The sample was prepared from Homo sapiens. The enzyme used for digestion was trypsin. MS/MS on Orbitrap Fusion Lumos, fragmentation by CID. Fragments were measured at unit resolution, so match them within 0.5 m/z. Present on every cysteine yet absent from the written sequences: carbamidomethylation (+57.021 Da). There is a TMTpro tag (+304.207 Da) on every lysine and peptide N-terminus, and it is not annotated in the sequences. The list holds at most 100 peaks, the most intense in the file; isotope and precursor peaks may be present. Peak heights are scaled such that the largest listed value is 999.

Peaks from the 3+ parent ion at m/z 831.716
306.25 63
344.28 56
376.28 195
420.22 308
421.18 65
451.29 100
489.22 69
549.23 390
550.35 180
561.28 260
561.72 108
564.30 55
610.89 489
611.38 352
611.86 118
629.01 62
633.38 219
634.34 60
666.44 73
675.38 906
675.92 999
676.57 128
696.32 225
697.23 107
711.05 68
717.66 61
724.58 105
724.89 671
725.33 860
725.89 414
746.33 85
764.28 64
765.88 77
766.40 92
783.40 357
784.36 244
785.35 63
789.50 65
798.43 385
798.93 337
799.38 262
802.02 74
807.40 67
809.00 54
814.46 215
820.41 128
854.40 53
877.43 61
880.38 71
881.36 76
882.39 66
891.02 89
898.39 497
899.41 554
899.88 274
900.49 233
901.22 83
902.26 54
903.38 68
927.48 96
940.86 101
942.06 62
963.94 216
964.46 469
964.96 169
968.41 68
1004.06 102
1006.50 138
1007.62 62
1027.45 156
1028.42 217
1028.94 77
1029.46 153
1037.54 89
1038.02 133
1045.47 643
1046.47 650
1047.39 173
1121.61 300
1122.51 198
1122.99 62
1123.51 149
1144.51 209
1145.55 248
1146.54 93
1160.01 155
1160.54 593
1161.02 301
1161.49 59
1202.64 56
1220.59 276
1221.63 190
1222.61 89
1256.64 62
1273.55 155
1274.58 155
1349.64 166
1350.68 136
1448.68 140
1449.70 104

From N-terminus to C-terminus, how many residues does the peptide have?
Residue count: 19.

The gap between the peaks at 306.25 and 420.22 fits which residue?
The residue mass of asparagine (N) is 114.04, which matches the gap of 113.97.

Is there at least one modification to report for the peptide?
No.

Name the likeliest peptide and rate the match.
#1 ATGVDEEDVEVFDSFENMR - high

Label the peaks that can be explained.
y(2) = 306.25 | b(1) = 376.28 | y(3) = 420.22 | y(3)+i = 421.18 | y(4) = 549.23 | y(4)+i = 550.35 | b(9)^2 = 610.89 | b(4) = 633.38 | b(4)+i = 634.34 | b(10)-H2O^2 = 666.44 | b(10)^2 = 675.38 | y(5) = 696.32 | y(5)+i = 697.23 | b(11)^2 = 725.33 | y(6) = 783.40 | b(12)-H2O^2 = 789.50 | b(12)^2 = 798.43 | y(13)^2 = 809.00 | b(6) = 877.43 | y(7)-H2O = 880.38 | y(7)-NH3 = 881.36 | y(7) = 898.39 | b(14)^2 = 899.41 | b(15)-H2O^2 = 963.94 | b(7) = 1006.50 | b(7)+i = 1007.62 | y(8)-H2O = 1027.45 | y(8)-NH3 or b(16)-H2O^2 = 1028.42 | b(16)^2 = 1037.54 | y(8) = 1045.47 | b(8) = 1121.61 | b(8)+i = 1122.51 | y(9) = 1144.51 | b(18)^2 = 1160.01 | b(9)-H2O = 1202.64 | b(9) = 1220.59 | b(9)+i = 1221.63 | y(10)-NH3 = 1256.64 | y(10) = 1273.55 | y(10)+i = 1274.58 | b(10) = 1349.64 | b(10)+i = 1350.68 | b(11) = 1448.68 | b(11)+i = 1449.70

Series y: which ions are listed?
y2, y3, y4, y5, y6, y7, y8, y9, y10 and y13.

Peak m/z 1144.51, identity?
m/z 1144.51, ion y(9), the last 9 residues (VFDSFENMR), charge 1+.

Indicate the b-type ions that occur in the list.
b1, b4, b6, b7, b8, b9, b10, b11, b12, b14, b16 and b18.